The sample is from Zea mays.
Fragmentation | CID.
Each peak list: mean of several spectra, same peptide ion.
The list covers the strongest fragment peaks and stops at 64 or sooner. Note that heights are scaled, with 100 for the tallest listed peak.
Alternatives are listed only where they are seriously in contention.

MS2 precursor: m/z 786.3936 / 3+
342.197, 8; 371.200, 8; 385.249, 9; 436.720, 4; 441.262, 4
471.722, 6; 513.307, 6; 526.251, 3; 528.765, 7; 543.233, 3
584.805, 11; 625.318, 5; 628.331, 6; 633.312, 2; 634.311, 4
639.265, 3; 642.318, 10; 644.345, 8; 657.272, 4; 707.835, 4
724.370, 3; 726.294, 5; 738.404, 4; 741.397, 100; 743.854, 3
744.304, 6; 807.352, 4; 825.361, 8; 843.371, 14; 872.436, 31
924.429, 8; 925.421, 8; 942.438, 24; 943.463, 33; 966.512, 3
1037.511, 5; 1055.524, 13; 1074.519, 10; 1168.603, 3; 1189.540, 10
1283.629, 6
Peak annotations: y3 (385.25) | y4 (513.31) | y5 (644.35) | y6 (741.40) | y6^2+ (371.20) | y7 (872.44) | y7^2+ (436.72) | y8 (943.46) | y9 (1074.52) | y10 (1189.54) | b5 (543.23) | b6 (657.27) | b7 (744.30) | b8 (843.37) | b9 (942.44) | b10 (1055.52) | b11 (1168.60) | b12 (1283.63) | y6-NH3 (724.37) | b6-H2O (639.27) | b7-H2O (726.29) | b8-H2O (825.36) | b9-H2O (924.43) | b10-H2O (1037.51) | internal IID (342.20) | internal VIID (441.26) | internal PQNSV (526.25) | internal PQNSVV (625.32) | b9-H2O isotope (925.42)
Best hit: ETSPQNSVVIIDMAMPMQPLR 0.99
Chemical formula: C100H169N27O32S3; Calculated monoisotopic mass: 2356.1589 Da; Explained intensity: 84%; Bonds covered: 14 of 20